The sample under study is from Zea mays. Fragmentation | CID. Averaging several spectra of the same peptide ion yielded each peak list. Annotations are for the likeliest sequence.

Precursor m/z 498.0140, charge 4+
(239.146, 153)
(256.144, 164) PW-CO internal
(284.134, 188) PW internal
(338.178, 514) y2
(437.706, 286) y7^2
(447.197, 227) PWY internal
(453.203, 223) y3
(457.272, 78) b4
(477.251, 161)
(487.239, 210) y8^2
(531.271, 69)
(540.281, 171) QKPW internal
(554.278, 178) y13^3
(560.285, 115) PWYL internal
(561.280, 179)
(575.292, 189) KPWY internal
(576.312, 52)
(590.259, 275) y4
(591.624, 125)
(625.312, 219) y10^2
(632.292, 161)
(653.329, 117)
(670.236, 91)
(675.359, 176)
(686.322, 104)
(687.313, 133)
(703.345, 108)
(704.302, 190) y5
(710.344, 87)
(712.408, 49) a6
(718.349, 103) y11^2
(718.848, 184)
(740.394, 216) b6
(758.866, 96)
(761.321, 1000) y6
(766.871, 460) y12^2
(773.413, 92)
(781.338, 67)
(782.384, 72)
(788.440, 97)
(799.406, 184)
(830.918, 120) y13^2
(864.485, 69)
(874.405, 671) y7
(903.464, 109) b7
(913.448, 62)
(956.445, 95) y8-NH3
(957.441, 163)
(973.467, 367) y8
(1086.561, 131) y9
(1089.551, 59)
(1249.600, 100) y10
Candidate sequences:
1. SLQKPWYLVLGNHDYR (99%)
Mods: none; Formula: C93H137N25O24; Calculated mass: 1988.0268 Da; Intensity explained: 70%; Bonds covered: 12 of 15; Stretches of unproven order: S1-Q3, Y15-R16